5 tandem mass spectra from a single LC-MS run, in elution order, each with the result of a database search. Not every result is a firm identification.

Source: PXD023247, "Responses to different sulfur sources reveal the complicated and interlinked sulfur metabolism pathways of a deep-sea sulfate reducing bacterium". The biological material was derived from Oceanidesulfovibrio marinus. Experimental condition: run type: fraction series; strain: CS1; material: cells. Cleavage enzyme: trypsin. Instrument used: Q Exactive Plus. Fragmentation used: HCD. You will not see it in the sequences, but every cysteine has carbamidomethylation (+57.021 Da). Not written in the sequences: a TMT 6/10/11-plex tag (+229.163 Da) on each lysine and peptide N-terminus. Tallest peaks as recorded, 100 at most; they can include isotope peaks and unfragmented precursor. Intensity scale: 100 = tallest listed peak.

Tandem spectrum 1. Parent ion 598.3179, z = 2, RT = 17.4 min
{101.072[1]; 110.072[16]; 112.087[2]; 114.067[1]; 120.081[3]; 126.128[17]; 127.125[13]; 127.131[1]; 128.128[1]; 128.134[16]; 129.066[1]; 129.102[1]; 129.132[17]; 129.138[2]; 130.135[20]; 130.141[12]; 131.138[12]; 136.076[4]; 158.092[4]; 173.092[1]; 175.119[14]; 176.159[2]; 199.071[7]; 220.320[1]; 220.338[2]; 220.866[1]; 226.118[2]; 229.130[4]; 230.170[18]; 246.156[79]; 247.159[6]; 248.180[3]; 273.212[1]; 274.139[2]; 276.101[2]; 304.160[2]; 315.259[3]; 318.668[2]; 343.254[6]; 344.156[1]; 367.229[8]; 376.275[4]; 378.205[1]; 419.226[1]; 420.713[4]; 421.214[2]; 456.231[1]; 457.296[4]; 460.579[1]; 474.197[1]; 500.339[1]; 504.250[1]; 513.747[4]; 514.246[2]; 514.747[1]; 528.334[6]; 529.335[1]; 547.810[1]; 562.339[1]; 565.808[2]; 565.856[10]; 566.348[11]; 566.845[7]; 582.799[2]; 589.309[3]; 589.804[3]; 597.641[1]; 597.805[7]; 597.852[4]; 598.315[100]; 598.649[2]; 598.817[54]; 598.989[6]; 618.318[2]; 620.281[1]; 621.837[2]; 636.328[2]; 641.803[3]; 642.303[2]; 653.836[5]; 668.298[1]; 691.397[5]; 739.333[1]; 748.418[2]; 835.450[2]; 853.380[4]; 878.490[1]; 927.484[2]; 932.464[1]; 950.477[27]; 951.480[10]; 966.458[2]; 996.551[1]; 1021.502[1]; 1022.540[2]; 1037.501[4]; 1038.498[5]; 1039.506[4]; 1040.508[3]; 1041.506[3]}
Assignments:
175.119  y1 +R
246.156  y2 +A
668.298  y6
739.333  y7 +A
853.380  y8 +N
343.254  b1 +L
457.296  b2 +N
528.334  b3 +A
691.397  b4 +Y
748.418  b5 +G
835.450  b6 +S
950.477  b7 +N[Deamidated]
158.092  y1-NH3
229.130  y2-NH3
344.156  y3-NH3
932.464  b7-H2O
315.259  a1
500.339  a3
589.309  prec-H2O 2+
589.804  prec-NH3 2+
598.315  prec 2+
112.087  imm R-NH3
136.076  imm Y
230.170  tag ion
126.128  tag reporter
127.125  tag reporter
127.131  tag reporter
128.128  tag reporter
128.134  tag reporter
129.132  tag reporter
129.138  tag reporter
130.135  tag reporter
130.141  tag reporter
131.138  tag reporter
247.159  y2 M+1
529.335  b3 M+1
598.817  prec 2+ M+1
951.480  b7 M+1
Suggested sequence: LNAYGSN[Deamidated]AR [99%]
Mass error: +1.4 ppm
From protein: UDP-N-acetylmuramate--L-alanine ligase (murC, A0ABX6NFP6)
Species: Oceanidesulfovibrio marinus

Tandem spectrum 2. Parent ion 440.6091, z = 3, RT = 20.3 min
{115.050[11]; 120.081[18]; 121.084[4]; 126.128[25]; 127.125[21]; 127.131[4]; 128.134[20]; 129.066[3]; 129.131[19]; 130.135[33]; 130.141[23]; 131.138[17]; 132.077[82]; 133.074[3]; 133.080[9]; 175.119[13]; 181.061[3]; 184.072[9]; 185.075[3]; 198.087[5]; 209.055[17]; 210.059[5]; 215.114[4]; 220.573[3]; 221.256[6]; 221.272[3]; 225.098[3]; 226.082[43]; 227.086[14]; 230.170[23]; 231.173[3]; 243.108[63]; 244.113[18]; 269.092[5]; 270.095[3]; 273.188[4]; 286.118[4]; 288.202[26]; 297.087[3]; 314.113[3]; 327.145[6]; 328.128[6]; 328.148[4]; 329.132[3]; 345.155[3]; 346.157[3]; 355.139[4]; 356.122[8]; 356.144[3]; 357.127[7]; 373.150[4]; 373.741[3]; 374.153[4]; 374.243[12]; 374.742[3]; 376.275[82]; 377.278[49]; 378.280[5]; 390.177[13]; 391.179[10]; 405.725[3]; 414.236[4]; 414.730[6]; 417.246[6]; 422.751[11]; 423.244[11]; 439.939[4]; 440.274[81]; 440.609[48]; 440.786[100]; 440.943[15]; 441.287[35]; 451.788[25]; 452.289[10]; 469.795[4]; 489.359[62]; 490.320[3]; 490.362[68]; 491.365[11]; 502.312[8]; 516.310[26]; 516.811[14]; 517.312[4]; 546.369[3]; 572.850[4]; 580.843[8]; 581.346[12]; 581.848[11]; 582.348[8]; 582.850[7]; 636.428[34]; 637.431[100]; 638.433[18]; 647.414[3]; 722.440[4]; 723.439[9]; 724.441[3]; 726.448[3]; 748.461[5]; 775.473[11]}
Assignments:
175.119  y1 +R
288.202  y2 +I
417.246  y3 +E
451.788  b4 2+
516.310  b5 2+ +E
572.850  b6 2+ +I
440.274  prec 3+
230.170  tag ion
126.128  tag reporter
127.125  tag reporter
127.131  tag reporter
128.134  tag reporter
129.131  tag reporter
130.135  tag reporter
130.141  tag reporter
131.138  tag reporter
231.173  tag ion M+1
440.609  prec 3+ M+1
440.943  prec 3+ M+2
452.289  b4 2+ M+1
516.811  b5 2+ M+1
517.312  b5 2+ M+2
Suggested sequence: KSLDEIR picked at isotope +1 [70%]; or anything else [30%]

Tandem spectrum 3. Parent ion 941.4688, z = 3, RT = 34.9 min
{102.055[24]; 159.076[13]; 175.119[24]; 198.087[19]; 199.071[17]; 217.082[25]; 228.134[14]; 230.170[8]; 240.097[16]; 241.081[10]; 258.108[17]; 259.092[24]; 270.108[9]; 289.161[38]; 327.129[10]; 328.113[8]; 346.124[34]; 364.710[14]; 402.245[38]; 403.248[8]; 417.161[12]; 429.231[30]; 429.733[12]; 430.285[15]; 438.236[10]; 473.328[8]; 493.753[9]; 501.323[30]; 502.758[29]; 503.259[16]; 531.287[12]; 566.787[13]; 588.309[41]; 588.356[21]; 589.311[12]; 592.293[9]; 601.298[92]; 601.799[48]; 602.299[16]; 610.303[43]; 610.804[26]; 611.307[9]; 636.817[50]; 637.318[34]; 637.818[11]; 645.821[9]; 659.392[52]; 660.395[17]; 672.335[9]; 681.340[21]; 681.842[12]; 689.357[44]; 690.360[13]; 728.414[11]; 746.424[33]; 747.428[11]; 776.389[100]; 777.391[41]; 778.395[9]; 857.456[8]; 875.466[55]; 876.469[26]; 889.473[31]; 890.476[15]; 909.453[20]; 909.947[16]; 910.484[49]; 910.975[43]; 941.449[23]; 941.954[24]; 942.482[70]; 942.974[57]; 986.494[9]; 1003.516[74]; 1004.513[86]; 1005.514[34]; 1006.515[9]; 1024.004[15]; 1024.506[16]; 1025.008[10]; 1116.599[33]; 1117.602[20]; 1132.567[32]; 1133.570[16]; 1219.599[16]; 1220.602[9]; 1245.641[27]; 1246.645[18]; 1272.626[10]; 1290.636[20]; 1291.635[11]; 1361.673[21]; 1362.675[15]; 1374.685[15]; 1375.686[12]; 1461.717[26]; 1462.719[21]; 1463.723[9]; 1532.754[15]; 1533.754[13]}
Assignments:
175.119  y1 +R
289.161  y2 +N
402.245  y3 +I
531.287  y4 +E
588.309  y5 +G
689.357  y6 +T
776.389  y7 +S
889.473  y8 +L
1003.516  y9 +N
1116.599  y10 +I
1245.641  y11 +E
1374.685  y12 +E
1461.717  y13 +S
1532.754  y14 +A
430.285  b2 +SI
501.323  b3 +A
588.356  b4 +S
659.392  b5 +A
746.424  b6 +S
875.466  b7 +E
1004.513  b8 +Q[Deamidated]
1132.567  b9 +Q
1219.599  b10 +S
1290.636  b11 +A
1361.673  b12 +A
672.335  y6-NH3
493.753  y9-NH3 2+
728.414  b6-H2O
857.456  b7-H2O
986.494  b8-H2O
1272.626  b11-H2O
473.328  a3
159.076  int. AS
199.071  int. SE-H2O
217.082  int. SE
228.134  int. IN
241.081  int. EQ[Deamidated]-H2O
258.108  int. Q[Deamidated]Q
259.092  int. EQ[Deamidated]
328.113  int. SEQ[Deamidated]-H2O
346.124  int. SEQ[Deamidated]
417.161  int. ASEQ[Deamidated]
102.055  imm E
230.170  tag ion
403.248  y3 M+1
589.311  y5 M+1
660.395  b5 M+1
690.360  y6 M+1
747.428  b6 M+1
777.391  y7 M+1
778.395  y7 M+2
876.469  b7 M+1
890.476  y8 M+1
1005.514  b8 M+1
1006.515  b8 M+2
1117.602  y10 M+1
1133.570  b9 M+1
1220.602  b10 M+1
1246.645  y11 M+1
1291.635  b11 M+1
1362.675  b12 M+1
1375.686  y12 M+1
1462.719  y13 M+1
1463.723  y13 M+2
1533.754  y14 M+1
Suggested sequence: SIASASEQ[Deamidated]QSAASEEINLSTGEINR [99%]
Mass error: +2.3 ppm
From protein: Chemotaxis protein (DQK91_20295, A0A6P1ZBX9)
Species: Oceanidesulfovibrio marinus

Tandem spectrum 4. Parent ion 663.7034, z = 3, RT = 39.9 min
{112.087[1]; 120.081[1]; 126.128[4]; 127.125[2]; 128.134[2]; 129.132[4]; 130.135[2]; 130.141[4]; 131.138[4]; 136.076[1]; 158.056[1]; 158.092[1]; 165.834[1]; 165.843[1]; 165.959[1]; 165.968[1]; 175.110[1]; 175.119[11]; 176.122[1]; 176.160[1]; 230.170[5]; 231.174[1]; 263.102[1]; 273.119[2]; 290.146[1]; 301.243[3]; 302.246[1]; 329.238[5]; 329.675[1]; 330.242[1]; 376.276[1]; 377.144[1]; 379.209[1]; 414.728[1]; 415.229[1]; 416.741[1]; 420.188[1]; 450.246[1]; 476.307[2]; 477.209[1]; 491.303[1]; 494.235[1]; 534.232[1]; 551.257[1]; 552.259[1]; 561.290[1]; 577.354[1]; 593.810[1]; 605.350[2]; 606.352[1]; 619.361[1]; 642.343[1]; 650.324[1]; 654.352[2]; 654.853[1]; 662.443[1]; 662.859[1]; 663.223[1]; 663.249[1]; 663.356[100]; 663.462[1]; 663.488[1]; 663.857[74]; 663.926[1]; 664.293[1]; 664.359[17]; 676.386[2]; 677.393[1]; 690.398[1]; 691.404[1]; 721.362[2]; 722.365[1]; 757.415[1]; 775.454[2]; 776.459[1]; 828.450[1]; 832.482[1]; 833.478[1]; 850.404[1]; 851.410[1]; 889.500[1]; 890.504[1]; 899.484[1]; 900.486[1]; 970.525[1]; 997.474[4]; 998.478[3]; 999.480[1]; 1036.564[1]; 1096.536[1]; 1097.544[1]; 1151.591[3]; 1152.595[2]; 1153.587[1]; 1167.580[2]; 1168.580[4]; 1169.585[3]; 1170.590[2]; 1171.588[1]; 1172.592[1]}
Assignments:
376.276  y1 +K
491.303  y2 +D
619.361  y3 +Q
690.398  y4 +A
561.290  b3 +AME
757.415  b5 +PV
828.450  b6 +A
899.484  b7 +A
970.525  b8 +A
1168.580  b10-NH3
230.170  tag ion
126.128  tag reporter
127.125  tag reporter
128.134  tag reporter
129.132  tag reporter
130.135  tag reporter
130.141  tag reporter
131.138  tag reporter
231.174  tag ion M+1
691.404  y4 M+1
900.486  b7 M+1
1169.585  b10-NH3 M+1
1170.590  b10-NH3 M+2
1171.588  b10-NH3 M+3
Suggested sequence: AMEPVAAAQSLAQDK picked at isotope +1 [90%]
From protein: HD domain-containing protein (DQK91_01955, A0A6P1ZQ63)
Species: Oceanidesulfovibrio marinus

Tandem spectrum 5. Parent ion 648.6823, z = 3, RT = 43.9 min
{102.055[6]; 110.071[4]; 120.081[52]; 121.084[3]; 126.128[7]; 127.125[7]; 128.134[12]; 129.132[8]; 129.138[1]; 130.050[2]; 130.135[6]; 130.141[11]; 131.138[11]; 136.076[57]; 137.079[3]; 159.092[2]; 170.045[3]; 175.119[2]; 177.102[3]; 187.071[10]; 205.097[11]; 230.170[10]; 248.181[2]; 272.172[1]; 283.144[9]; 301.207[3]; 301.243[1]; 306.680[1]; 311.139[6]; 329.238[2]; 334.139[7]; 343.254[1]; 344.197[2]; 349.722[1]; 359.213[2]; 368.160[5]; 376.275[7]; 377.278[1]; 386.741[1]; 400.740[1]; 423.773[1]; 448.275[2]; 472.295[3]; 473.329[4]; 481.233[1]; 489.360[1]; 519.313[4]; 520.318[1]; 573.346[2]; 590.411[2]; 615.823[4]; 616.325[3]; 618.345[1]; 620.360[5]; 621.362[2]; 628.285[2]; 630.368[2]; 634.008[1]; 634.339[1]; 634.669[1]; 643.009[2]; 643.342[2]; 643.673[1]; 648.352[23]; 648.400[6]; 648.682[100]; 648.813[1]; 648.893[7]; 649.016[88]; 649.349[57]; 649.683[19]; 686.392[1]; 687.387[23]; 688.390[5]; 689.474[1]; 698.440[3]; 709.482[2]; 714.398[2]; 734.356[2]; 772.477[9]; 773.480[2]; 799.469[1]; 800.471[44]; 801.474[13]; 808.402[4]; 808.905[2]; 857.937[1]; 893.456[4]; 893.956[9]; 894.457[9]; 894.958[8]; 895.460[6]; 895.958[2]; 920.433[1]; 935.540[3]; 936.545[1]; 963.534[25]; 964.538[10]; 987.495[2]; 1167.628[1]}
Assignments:
376.275  y1 +K
489.360  y2 +L
590.411  y3 +T
689.474  y4 +V
615.823  y8 2+
808.402  y12 2+
329.238  b1 +V
714.398  b5
301.243  a1
643.009  prec-NH3 3+
648.682  prec 3+
102.055  imm E
230.170  tag ion
126.128  tag reporter
127.125  tag reporter
128.134  tag reporter
129.132  tag reporter
129.138  tag reporter
130.135  tag reporter
130.141  tag reporter
131.138  tag reporter
377.278  y1 M+1
616.325  y8 2+ M+1
643.342  prec-NH3 3+ M+1
643.673  prec-NH3 3+ M+2
649.016  prec 3+ M+1
649.349  prec 3+ M+2
649.683  prec 3+ M+3
808.905  y12 2+ M+1
Suggested sequence: VAANEVMCEVTLK plus a sodium ion in place of a proton (+21.982 Da), site not determined [40%]; or anything else [60%]